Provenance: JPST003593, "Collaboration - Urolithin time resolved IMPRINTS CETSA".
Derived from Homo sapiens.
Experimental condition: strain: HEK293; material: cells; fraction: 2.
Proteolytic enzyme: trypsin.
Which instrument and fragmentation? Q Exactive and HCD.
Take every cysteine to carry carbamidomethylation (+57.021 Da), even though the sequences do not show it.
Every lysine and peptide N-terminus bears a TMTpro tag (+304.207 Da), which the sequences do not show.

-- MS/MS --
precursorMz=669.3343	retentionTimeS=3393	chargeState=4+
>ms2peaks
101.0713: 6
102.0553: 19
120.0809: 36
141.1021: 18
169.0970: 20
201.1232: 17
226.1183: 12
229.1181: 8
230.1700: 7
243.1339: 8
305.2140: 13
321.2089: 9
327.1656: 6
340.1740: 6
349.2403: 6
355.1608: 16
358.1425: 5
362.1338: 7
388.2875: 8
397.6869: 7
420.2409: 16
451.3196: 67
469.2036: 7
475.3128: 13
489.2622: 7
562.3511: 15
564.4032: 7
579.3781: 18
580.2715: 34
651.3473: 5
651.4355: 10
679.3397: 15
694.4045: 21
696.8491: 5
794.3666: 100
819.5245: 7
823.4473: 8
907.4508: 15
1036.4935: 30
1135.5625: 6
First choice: DCVDIEVFPAGENTEDQK
Match confidence: 0.99
Formula: C102[13C]14H182N24[15N]4O41S; Theoretical neutral mass: 2673.3089 Da; Mass error: -0.3 ppm; Cleavages seen: 12 of 17; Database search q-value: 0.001; Source protein: Leucine-rich repeat flightless-interacting protein 1 (LRRFIP1, Q32MZ4); Order not shown by the fragments: P9-T14
Assignments: 451.3196 y1, 579.3781 y2, 694.4045 y3, 823.4473 y4, 696.8491 y10^2, 420.2409 b1, 580.2715 b2, 679.3397 b3, 794.3666 b4, 907.4508 b5, 1036.4935 b6, 1135.5625 b7, 562.3511 y2-NH3, 651.3473 a3, 141.1021 internal-PA-CO, 169.0970 internal-PA, 201.1232 internal-DI-CO, 226.1183 internal-PAG, 229.1181 internal-DI, 243.1339 internal-IE, 355.1608 internal-PAGE, 469.2036 internal-PAGEN, 101.0713 immonium Q, 102.0553 immonium E, 120.0809 immonium F, 305.2140 whole tag